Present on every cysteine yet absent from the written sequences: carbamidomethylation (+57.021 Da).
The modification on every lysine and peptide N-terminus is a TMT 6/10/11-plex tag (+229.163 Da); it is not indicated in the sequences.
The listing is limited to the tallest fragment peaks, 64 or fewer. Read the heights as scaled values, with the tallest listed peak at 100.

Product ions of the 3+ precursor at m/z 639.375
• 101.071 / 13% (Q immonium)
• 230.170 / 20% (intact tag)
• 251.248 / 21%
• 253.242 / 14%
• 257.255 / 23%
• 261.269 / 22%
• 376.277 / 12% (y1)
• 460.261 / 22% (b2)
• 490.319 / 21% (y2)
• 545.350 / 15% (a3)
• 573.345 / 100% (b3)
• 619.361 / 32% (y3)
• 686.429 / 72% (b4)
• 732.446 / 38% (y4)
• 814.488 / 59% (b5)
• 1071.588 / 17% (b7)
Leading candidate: ETIIQQEILENK, almost certain
Modifications: only the fixed ones; Theoretical neutral mass: 1915.1032 Da; Protein match: A-kinase anchor protein 2 C-terminal domain-containing protein (MGAL_10B064131, A0A8B6H5M6); Location: 939-950; Protein's organism: Mytilus galloprovincialis; Neutral mass: 1915.103 Da; Residues whose order the peaks leave open: E1-T2, Q6-E7

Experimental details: In terms of species, the sample is from Mytilus galloprovincialis. Sample conditions: run type: fraction series; material: gills; mixed conditions: control, solvent control (acetone) and TDCPP 10 µg/L at 7 and 28 days; extract: high pH reversed-phase peptide fraction; fraction: fraction 3. Digest: trypsin. The mass spectrometer was LTQ Orbitrap Elite.